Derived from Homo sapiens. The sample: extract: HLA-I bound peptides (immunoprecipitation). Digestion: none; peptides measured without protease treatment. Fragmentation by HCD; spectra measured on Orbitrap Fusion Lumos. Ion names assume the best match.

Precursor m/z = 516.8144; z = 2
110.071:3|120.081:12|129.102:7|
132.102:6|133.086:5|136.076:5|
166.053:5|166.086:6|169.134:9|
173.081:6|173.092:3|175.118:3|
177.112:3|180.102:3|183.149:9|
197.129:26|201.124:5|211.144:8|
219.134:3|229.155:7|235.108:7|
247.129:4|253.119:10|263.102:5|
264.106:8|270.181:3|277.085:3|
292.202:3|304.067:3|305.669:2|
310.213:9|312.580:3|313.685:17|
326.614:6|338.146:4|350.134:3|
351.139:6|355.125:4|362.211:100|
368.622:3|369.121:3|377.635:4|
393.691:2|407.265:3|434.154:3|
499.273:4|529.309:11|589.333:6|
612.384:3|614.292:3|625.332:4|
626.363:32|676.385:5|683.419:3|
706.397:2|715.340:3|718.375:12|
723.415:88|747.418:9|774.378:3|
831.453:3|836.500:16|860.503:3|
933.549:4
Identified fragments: 132.10 y1 +L; 219.13 y2 +S; 529.31 y5 +PGR; 626.36 y6 +P; 313.69 y6^2+; 723.42 y7 +P; 362.21 y7^2+; 836.50 y8 +L; 933.55 y9 +P; 197.13 b2 +VP; 310.21 b3 +L; 407.27 b4 +P; 201.12 y2-H2O; 292.20 b3-H2O; 169.13 a2; 183.15 int PL-CO; 211.14 int PL
Sequence: VPLPPPGRSL
Conf.: 0.99
Lower-ranked matches: n/a
Modified residues: none
Matched intensity: 62%
Bonds covered: 7 of 9
Precursor neutral mass: 1031.614 Da